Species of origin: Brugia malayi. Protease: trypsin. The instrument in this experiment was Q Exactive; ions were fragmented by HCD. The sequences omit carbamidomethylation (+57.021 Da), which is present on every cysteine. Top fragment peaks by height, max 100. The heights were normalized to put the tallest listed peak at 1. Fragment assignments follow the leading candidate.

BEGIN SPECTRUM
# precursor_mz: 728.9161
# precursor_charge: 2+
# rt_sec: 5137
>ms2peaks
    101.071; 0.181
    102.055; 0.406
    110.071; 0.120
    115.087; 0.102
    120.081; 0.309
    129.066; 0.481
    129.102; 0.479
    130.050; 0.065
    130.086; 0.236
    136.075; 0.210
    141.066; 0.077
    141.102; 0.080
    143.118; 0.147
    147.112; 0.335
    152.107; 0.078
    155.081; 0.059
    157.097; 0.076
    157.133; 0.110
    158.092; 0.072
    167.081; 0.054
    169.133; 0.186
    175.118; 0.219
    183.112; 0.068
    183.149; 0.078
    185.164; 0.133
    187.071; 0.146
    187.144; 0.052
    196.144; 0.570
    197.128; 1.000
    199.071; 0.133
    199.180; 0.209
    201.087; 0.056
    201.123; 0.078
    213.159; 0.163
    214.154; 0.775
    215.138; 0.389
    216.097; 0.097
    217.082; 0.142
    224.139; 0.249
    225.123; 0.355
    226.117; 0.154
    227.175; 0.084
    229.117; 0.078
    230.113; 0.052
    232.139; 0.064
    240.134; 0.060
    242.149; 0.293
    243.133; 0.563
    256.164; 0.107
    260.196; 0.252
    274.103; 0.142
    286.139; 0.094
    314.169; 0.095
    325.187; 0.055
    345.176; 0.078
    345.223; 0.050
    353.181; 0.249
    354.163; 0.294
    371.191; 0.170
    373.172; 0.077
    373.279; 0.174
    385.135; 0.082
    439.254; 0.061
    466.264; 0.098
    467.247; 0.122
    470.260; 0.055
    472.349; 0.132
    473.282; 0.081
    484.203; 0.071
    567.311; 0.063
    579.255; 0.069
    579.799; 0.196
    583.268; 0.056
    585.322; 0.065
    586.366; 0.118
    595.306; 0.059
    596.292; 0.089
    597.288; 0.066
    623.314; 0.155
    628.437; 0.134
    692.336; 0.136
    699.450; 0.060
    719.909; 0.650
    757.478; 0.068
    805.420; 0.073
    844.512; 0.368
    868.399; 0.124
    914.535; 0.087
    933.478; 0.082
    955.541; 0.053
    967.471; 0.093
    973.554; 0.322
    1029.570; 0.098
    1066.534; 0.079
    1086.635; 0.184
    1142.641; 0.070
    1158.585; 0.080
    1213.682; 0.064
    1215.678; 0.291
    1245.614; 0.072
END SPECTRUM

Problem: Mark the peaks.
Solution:
147.112  y1
260.196  y2
373.279  y3
472.349  y4
628.437  y6
757.478  y7
844.512  y8
973.554  y9
1086.635  y10
1215.678  y11
242.149  b2
371.191  b3
129.102  y1-H2O
130.086  y1-NH3
955.541  y9-H2O
224.139  b2-H2O
225.123  b2-NH3
353.181  b3-H2O
354.163  b3-NH3
466.264  b4-H2O
467.247  b4-NH3
595.306  b5-H2O
596.292  b5-NH3
868.399  b8-H2O
967.471  b9-H2O
1066.534  b10-H2O
101.071  a1
214.154  a2
719.909  precursor-H2O++
256.164  GVV internal
274.103  SEG internal
286.139  EGV internal
373.172  SEGV internal
102.055  immonium E

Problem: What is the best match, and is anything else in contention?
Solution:
  QIELESEGVVLLK (almost certain, 99%)

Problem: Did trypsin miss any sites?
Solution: Missed sites: 0.

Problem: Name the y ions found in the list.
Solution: y1, y2, y3, y4, y6, y7, y8, y9, y10 and y11.